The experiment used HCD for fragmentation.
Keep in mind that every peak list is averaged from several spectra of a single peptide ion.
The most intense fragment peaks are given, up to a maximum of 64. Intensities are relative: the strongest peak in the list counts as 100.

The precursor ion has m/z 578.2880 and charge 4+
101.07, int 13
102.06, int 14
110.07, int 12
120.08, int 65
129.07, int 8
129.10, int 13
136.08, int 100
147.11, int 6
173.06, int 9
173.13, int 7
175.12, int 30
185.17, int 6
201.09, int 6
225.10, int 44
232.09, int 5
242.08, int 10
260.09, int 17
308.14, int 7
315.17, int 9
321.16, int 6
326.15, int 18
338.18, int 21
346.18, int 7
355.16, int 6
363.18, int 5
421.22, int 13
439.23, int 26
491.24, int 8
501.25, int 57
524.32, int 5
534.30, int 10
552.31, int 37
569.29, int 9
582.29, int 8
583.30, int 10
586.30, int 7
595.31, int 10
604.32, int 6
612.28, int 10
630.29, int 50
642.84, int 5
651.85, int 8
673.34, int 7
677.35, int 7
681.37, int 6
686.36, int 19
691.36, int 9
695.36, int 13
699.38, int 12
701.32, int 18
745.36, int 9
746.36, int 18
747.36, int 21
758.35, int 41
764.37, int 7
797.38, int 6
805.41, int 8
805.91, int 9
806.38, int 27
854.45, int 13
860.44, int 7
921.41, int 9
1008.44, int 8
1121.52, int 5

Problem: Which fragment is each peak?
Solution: y1 at 175.12, y2 at 338.18, y3 at 501.25, y4 at 630.29, y5 at 701.32, y6 at 758.35, y7 at 921.41, y8 at 1008.44, y9 at 1121.52, y14++ at 806.38, b2 at 225.10, b3 at 326.15, b4 at 439.23, b5 at 552.31, b6 at 699.38, b11++ at 595.31, b12++ at 651.85, b13++ at 695.36, b15++ at 805.41, y2-NH3 at 321.16, y4-H2O at 612.28, b3-H2O at 308.14, b4-H2O at 421.22, b5-H2O at 534.30, b6-H2O at 681.37, b11-H2O++ at 586.30, b12-H2O++ at 642.84, b13-H2O++ at 686.36, a5 at 524.32, internal GA at 129.07, internal AE at 201.09, internal PGAH at 363.18, internal PGAHQ at 491.24, internal PGAHQL at 604.32, imm. Q at 101.07, imm. E at 102.06, imm. H at 110.07, imm. F at 120.08, imm. Y at 136.08, b15++ isotope at 805.91

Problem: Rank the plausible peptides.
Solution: SHTLIFPGAHQLSYGAEYYR
Certainty: almost certain, 99%
Close rivals: none

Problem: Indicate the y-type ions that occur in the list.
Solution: y1, y2, y3, y4, y5, y6, y7, y8, y9 and y14.